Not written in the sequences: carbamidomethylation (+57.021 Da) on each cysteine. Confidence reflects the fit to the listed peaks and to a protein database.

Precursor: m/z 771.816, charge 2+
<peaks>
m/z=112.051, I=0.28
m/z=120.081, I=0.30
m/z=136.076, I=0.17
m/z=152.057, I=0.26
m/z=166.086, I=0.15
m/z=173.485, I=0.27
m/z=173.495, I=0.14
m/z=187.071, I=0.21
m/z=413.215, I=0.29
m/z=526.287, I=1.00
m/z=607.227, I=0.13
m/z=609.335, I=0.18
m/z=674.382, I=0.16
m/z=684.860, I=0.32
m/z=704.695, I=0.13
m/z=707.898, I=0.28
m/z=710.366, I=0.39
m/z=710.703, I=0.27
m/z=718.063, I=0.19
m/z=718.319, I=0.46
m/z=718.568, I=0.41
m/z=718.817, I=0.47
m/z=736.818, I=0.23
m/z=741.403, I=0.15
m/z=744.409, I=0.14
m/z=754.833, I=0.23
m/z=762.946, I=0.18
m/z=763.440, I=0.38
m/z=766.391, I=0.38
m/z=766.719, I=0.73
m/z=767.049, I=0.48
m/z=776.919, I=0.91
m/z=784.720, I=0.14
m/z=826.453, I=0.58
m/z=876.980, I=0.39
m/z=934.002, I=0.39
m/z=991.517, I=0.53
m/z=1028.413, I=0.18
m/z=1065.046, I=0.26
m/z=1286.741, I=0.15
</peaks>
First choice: NPDDITNEEYGEF (prob. 0.60)
Neutral mass: 1541.617 Da
Peak annotations: imm F at 120.081; imm Y at 136.076; y1 at 166.086; b9 at 1028.413

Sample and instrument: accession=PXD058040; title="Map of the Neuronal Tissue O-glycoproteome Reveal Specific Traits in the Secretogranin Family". Organism of origin: Homo sapiens. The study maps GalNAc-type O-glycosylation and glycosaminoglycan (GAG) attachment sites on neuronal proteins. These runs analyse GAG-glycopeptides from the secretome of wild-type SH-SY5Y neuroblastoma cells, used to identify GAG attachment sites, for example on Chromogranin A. Sample conditions: strain: SH-SY5Y; material: conditioned culture medium (secretome); genotype: wild type; medium: serum-free RPMI. The protein sample was treated with trypsin for digestion. Which instrument and fragmentation? Orbitrap Fusion and HCD.